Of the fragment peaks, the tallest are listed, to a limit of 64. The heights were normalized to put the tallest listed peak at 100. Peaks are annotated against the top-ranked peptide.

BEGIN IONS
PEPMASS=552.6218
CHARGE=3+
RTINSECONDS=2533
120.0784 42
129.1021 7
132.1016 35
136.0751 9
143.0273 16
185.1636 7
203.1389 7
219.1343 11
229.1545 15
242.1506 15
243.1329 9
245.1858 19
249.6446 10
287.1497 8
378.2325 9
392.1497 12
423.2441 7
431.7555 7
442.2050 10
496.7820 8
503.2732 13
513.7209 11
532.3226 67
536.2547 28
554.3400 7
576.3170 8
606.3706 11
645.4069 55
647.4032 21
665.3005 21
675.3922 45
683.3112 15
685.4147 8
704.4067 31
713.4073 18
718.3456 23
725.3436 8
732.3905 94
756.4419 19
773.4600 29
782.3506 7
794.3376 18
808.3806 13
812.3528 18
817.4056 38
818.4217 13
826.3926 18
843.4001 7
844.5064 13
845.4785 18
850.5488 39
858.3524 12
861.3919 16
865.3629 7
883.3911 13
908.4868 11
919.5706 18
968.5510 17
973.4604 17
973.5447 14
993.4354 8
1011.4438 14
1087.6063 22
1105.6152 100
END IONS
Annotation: {"y1 +L": 132.1016, "y2 +P": 229.1545, "y4 +FR": 532.3226, "y5 +I": 645.4069, "y6 +Q": 773.4600, "y7 +A": 844.5064, "y8 +E": 973.5447, "b6": 683.3112, "b7 +E": 812.3528, "b8 +A": 883.3911, "b9 +Q": 1011.4438, "y6-NH3": 756.4419, "b5-H2O": 536.2547, "b6-H2O": 665.3005, "b7-H2O": 794.3376, "b9-H2O": 993.4354, "F immonium": 120.0784}
Shortlist:
* EPRGNEEAQIFRPL: 99%
Calculated monoisotopic mass: 1654.8427 Da | Precursor mass error: +0.5 ppm | Explained intensity: 33% | Backbone bonds with an ion: 7 of 13 | Protein: 116 kDa U5 small nuclear ribonucleoprotein component (EFTUD2, Q15029) | Neutral mass: 1654.844 Da | Order not shown by the fragments: E1-E6, F11-R12

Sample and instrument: Organism of origin: Homo sapiens. Cryomilled cell lysis, HLA-I immunoaffinity purification with W6/32, acid elution, RP-HPLC fractionation pooled into 9 pools, iRT peptides spiked; DDA LC-MS/MS on Q Exactive Plus. Experimental condition: strain: C1R.B*07:02; material: B-lymphoblastoid cells; genotype: transfected with HLA-B*07:02; treatment: uninfected; extract: HLA class I peptides immunopurified with W6/32 antibody; fraction: pool 2. Enzyme field: none; sample not digested.